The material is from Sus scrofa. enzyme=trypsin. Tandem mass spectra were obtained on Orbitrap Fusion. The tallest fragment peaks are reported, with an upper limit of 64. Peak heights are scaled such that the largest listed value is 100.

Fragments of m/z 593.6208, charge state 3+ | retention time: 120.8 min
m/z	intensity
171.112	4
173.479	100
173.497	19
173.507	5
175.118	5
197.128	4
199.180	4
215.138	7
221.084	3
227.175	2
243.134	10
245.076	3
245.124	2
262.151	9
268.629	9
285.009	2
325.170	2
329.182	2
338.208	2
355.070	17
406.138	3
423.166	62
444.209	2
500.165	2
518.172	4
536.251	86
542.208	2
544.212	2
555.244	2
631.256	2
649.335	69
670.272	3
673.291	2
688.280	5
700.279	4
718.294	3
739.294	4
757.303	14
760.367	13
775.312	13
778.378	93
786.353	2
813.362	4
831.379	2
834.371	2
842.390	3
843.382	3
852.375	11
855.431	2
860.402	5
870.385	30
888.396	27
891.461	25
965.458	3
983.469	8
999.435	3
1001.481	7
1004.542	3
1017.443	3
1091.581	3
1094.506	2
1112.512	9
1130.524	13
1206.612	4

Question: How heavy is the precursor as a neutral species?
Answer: Neutral mass = 3 × (m/z − 1.00728) = 1777.841 Da.

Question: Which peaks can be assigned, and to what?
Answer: b2 at 171.112; y1 at 175.118; internal LI-CO at 199.180; internal IE-CO at 215.138; internal LI at 227.175; internal IE at 243.134; internal DE at 245.076; y2-NH3 at 245.124; y2 at 262.151; y4++ at 268.629; y5++ at 325.170; b4 at 329.182; y3-NH3 at 406.138; y3 at 423.166; b5 at 444.209; y4 at 536.251; b6-H2O at 555.244; y5 at 649.335; b7-H2O at 670.272; b7 at 688.280; b8-H2O at 757.303; y6-H2O at 760.367; b8 at 775.312; y6 at 778.378; a9 at 860.402; b9-H2O at 870.385; b9 at 888.396; y7 at 891.461; b10-H2O at 983.469; b10 at 1001.481; y8 at 1004.542; y9 at 1091.581; b11-H2O at 1112.512; b11 at 1130.524; y10 at 1206.612

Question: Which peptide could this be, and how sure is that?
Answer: GLGTDEDSLIEIIC(+58.01)SR
P(correct): 0.99